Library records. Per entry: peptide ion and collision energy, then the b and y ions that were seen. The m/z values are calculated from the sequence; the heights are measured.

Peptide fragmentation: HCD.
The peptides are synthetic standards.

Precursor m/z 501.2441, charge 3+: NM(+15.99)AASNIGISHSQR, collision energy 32
175.12 8 y1+
262.09 47 b2+
264.14 14 y4++
307.65 18 y5++
333.12 14 b3+
364.20 7 y6++
390.21 21 y3+
392.71 27 y7++
449.25 10 y8++
506.27 13 y9++
527.27 30 y4+
549.79 41 y10++
585.30 48 y11++
605.23 6 b6+
614.30 83 y5+
620.82 29 y12++
727.38 22 y6+
784.41 100 y7+
897.49 14 y8+

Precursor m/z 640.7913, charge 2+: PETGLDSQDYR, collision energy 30
175.12 22 y1+
227.10 90 b2+
328.15 23 b3+
338.18 87 y2+
385.17 7 b4+
453.21 6 y3+
477.22 9 y8++
498.26 7 b5+
613.28 12 b6+
668.30 45 y5+
783.33 51 y6+
896.41 16 y7+
943.40 13 b9+
953.43 41 y8+
1054.48 100 y9+
1183.52 26 y10+

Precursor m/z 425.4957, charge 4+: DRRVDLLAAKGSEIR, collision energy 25
175.12 10 y1+
209.13 1 y3++
214.62 3 b3++
252.64 7 y4++
264.16 4 b4++
281.15 13 y5++
288.20 44 y2+
315.52 2 y9+++
321.67 78 b5++
345.20 16 y6++
378.21 7 b6++
380.23 12 b10+++
380.72 5 y7++
399.24 23 b11+++
416.24 12 y8++
417.25 14 y3+
428.25 6 b12+++
434.75 13 b7++
470.27 50 b8++
471.26 20 b13+++
472.78 7 y9++
476.62 1 y13+++
504.28 14 y4+
505.79 100 b9++
508.95 2 b14+++
529.32 19 y10++
561.30 65 y5+
569.84 23 b10++
586.84 1 y11++
636.37 1 y12++
689.39 3 y6+
760.43 1 y7+
831.47 1 y8+